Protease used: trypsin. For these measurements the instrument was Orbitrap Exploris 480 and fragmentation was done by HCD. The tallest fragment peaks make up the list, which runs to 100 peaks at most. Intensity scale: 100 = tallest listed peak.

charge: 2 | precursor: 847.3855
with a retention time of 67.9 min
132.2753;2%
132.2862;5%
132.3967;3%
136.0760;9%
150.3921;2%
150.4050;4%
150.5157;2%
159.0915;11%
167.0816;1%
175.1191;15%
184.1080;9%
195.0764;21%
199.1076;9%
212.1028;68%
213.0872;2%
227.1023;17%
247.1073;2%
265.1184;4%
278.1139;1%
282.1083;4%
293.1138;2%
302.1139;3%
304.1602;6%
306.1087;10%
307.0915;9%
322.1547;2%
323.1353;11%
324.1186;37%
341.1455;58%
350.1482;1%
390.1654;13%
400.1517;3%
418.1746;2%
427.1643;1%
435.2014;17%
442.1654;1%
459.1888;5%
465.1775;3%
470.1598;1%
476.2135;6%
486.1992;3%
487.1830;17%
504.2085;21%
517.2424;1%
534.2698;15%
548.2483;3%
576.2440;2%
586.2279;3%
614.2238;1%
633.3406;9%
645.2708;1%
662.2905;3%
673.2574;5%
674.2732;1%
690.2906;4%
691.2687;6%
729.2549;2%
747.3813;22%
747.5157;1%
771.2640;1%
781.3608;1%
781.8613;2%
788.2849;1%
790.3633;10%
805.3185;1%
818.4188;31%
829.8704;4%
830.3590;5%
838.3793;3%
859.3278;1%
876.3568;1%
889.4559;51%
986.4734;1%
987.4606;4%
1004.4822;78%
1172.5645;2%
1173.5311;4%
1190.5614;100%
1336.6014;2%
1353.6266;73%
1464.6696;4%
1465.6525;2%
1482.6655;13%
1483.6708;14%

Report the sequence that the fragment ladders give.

Given a precursor m/z of 847.3855 and a charge of 2+, the neutral mass equals 1692.756 Da.

y ions read from the C-terminal end; the starting point is water plus a proton (19.018):
y1 175.1191: +156.1013 = R
y2 304.1602: +129.0411 = E
y3 435.2014: +131.0412 = M
y4 534.2698: +99.0684 = V
y5 633.3406: +99.0708 = V
y6 747.3813: +114.0407 = N
y7 818.4188: +71.0375 = A
y8 889.4559: +71.0371 = A
y9 1004.4822: +115.0263 = D
y10 1190.5614: +186.0792 = W
y11 1353.6266: +163.0652 = Y
y12 1482.6655: +129.0389 = E
Last y -> MH+ (whole peptide): 211.10 = possibly N + P

In the b series, reading runs from the N-terminus and begins at a proton (1.007):
b2 212.1028: +211.0955 = possibly N + P
b3 341.1455: +129.0427 = E
b4 504.2085: +163.0630 = Y
b5 690.2906: +186.0821 = W
b6 805.3185: +115.0279 = D
b7 876.3568: +71.0383 = A

These steps get as far as [211.0955]EYWDAANVVMER, leaving the gaps open.

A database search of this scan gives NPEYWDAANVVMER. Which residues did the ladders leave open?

- NP: calculated 211.096, observed 211.0955
Total: 1692.757 Da calculated, 1692.756 Da from the precursor.

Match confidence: 0.99
Fragment annotation:
  1190.5614 y(10)
  1004.4822 y(9)
  1353.6266 y(11)
  212.1028 b(2)
  341.1455 b(3)
  889.4559 y(8)
  324.1186 b(3)-NH3
  818.4188 y(7)
  747.3813 y(6)
  195.0764 b(2)-NH3
  504.2085 b(4)
  227.1023 int(PE)
  487.1830 b(4)-NH3
  435.2014 y(3)
  534.2698 y(4)
  175.1191 y(1)
  1483.6708 y(12) isotope
  1482.6655 y(12)
  390.1654 int(PEY)
  323.1353 b(3)-H2O
  159.0915 imm. W
  790.3633 y(13)++
  184.1080 a(2)
  633.3406 y(5)
  199.1076 int(PE-CO)
  136.0760 imm. Y
  476.2135 a(4)
  691.2687 int(PEYWD)
  304.1602 y(2)
  673.2574 b(5)-NH3
  265.1184 int(EY-CO)
  1464.6696 y(12)-H2O
  987.4606 y(9)-NH3
  690.2906 b(5)
  1173.5311 y(10)-NH3
  465.1775 int(YWD)
  662.2905 a(5)
  838.3793 precursor-H2O++
  486.1992 b(4)-H2O
  302.1139 int(WD)
  1465.6525 y(12)-NH3
  781.8613 y(13)-H2O++ isotope
  1336.6014 y(11)-NH3
  293.1138 int(EY)
  418.1746 y(3)-NH3
  322.1547 int(YW-CO)
  576.2440 int(PEYW)
  805.3185 b(6)
  350.1482 int(YW)
  859.3278 b(7)-NH3
  781.3608 y(13)-H2O++
  986.4734 y(9)-H2O
  788.2849 b(6)-NH3
  517.2424 y(4)-NH3
  876.3568 b(7)